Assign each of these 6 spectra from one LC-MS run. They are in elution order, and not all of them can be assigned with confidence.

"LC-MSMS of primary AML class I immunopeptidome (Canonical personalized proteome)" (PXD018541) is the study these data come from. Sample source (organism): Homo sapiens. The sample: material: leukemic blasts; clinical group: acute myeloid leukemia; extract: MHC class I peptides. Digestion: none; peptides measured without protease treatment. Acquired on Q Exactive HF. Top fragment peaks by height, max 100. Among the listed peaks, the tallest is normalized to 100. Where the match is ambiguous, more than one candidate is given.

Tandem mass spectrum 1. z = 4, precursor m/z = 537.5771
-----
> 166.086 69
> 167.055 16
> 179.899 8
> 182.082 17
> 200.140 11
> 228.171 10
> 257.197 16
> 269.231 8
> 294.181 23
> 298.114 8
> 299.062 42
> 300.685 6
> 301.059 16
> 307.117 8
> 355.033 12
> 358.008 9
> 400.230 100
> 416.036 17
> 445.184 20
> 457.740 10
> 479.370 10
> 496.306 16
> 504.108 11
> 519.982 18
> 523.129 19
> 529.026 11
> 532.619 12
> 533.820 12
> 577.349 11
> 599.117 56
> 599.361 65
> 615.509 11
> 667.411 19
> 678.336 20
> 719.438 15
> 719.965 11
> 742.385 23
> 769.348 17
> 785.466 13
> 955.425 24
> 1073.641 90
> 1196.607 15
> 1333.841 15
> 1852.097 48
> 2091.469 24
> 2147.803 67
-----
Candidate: unidentified

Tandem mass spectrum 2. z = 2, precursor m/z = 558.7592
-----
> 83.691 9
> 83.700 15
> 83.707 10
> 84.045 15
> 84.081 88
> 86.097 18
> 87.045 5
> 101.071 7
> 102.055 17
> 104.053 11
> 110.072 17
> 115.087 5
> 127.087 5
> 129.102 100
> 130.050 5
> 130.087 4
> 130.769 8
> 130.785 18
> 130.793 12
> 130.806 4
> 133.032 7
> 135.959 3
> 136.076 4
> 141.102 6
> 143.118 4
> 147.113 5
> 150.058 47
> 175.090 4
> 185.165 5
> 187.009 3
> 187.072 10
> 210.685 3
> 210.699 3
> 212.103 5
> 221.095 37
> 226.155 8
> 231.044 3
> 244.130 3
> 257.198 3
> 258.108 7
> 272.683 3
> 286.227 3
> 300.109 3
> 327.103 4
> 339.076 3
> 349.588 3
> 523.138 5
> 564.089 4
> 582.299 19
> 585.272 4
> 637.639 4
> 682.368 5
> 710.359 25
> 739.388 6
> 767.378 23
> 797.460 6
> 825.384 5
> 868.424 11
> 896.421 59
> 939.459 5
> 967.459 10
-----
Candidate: APRAGEQGEAM (confidence 95%)
Modified residues: none | Taxon: Homo sapiens | Residues the ladder does not order: A1-E6
Assigned peaks:
imm. E-18	84.045
imm. Q	101.071
imm. E	102.055
imm. M	104.053
a(2)	141.102
y(1)	150.058
y(2)	221.095
internal-AGE	258.108
b(6)	582.299
a(7)	682.368
b(7)	710.359
a(8)	739.388
b(8)	767.378
a(9)	868.424
b(9)	896.421
a(10)	939.459
b(10)	967.459

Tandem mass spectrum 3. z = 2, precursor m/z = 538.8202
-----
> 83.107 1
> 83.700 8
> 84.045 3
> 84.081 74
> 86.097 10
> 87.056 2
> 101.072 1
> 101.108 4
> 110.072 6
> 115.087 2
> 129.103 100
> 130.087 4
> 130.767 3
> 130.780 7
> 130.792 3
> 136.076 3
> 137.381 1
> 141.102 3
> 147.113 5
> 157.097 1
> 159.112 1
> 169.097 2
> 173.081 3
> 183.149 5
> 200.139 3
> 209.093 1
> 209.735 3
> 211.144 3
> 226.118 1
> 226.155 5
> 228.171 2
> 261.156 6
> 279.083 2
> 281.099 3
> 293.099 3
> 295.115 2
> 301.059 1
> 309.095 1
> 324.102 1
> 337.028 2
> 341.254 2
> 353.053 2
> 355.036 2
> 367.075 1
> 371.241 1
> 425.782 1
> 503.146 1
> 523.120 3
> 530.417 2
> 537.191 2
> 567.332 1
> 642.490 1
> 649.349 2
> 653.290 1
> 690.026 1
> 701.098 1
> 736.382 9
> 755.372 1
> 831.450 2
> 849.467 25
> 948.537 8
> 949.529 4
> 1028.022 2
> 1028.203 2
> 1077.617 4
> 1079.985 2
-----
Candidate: KVISSNTSLK (confidence 95%)
Modified residues: none | Taxon: Homo sapiens | Residues the ladder does not order: S5-L9
Assigned peaks:
imm. K-17	84.081
imm. L/I	86.097
imm. N	87.056
a(1)	101.108
y(1)-18	129.103
y(1)-17	130.087
y(1)	147.113
b(2)-17	211.144
b(2)	228.171
b(3)	341.254
y(6)	649.349
y(7)	736.382
y(8)-18	831.450
y(8)	849.467
y(9)	948.537

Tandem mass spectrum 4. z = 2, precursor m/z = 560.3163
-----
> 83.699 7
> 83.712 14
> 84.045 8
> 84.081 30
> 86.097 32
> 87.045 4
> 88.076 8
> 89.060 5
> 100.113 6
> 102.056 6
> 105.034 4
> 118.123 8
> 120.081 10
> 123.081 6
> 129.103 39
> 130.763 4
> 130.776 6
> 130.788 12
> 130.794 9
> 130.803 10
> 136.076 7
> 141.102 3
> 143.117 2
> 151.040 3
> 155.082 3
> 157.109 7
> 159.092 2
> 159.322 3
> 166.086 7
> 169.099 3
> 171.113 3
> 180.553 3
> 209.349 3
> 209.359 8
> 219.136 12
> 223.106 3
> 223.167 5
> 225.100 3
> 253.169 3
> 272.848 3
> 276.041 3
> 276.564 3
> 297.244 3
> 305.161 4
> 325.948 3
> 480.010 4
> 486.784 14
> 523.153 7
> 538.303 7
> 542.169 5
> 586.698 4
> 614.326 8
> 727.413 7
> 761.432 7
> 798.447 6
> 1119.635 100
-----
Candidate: RTTPGTLARF (confidence 90%)
Modified residues: none | Taxon: Homo sapiens | Residues the ladder does not order: R1-T3, P4-T6
Assigned peaks:
imm. L/I	86.097
imm. F	120.081
y(1)	166.086
y(2)-17	305.161
b(6)	614.326
b(7)	727.413
y(7)	761.432
b(8)	798.447
prec	1119.635

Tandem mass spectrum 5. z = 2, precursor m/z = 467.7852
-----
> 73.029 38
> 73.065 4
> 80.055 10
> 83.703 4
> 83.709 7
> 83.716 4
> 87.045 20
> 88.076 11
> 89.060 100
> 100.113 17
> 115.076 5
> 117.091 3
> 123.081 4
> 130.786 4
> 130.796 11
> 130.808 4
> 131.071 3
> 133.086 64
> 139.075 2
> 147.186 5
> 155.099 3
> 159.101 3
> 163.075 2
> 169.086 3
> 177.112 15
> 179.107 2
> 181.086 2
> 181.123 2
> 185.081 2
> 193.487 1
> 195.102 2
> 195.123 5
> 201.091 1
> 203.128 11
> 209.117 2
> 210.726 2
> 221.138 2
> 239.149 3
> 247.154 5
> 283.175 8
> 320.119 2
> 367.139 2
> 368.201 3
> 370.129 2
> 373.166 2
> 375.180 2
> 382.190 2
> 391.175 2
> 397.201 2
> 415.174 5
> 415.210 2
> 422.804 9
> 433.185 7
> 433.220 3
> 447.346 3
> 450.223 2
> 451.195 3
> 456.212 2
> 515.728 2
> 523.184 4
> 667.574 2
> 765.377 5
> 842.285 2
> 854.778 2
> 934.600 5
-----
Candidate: no confident match

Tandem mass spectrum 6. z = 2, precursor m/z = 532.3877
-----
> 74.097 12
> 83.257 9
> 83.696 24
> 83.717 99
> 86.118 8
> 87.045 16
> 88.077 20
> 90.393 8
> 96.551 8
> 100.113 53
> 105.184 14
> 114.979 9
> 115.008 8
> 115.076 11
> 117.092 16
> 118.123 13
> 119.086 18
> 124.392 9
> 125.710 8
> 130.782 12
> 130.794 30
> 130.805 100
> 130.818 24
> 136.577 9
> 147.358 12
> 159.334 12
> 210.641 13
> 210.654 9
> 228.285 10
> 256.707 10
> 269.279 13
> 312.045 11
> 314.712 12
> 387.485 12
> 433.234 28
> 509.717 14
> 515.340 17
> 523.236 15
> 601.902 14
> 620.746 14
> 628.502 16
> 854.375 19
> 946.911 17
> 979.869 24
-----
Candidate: no peptide assigned